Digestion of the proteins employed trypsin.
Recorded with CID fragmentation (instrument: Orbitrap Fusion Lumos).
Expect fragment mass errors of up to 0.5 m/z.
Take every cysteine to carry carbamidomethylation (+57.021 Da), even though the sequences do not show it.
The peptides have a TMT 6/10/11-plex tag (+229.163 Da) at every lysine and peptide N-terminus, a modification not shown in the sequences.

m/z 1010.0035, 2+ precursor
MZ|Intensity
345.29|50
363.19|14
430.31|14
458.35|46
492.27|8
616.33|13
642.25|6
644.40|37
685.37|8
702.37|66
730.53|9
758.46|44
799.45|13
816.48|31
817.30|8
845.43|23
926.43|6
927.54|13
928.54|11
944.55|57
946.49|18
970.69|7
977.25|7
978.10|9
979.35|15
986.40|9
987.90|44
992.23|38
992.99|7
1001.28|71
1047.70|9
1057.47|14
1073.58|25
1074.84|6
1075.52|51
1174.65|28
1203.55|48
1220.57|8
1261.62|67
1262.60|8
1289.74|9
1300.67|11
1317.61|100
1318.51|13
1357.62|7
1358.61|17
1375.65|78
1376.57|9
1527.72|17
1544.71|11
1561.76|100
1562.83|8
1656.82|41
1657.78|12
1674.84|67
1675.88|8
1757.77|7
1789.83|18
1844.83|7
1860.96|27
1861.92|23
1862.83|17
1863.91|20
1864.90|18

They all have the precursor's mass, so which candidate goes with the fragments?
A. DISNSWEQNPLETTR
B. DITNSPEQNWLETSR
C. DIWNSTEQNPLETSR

The peptide is DIWNSTEQNPLETSR (C). Matches (b and y ions) = 5 for A, 12 for B and 24 for C.

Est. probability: 99%
Fragment annotation: {"363.19": "y3 +TSR", "492.27": "y4 +E", "702.37": "y6 +PL", "816.48": "y7 +N", "944.55": "y8 +Q", "1073.58": "y9 +E", "1174.65": "y10 +T", "1261.62": "y11 +S", "1375.65": "y12 +N", "1561.76": "y13 +W", "1674.84": "y14 +I", "345.29": "b1 +D", "458.35": "b2 +I", "644.40": "b3 +W", "758.46": "b4 +N", "845.43": "b5 +S", "946.49": "b6 +T", "1075.52": "b7 +E", "1203.55": "b8 +Q", "1317.61": "b9 +N", "1527.72": "b11 +PL", "1656.82": "b12 +E", "1757.77": "b13 +T", "1844.83": "b14 +S", "685.37": "y6-NH3", "799.45": "y7-NH3", "926.43": "y8-H2O", "927.54": "y8-NH3", "1357.62": "y12-H2O", "1358.61": "y12-NH3", "1544.71": "y13-NH3", "1057.47": "b7-H2O", "1300.67": "b9-NH3", "430.31": "a2", "616.33": "a3", "730.53": "a4", "1001.28": "precursor-H2O++", "817.30": "y7 isotope", "1262.60": "y11 isotope", "1318.51": "b9 isotope", "1376.57": "y12 isotope", "1562.83": "y13 isotope", "1675.88": "y14 isotope"}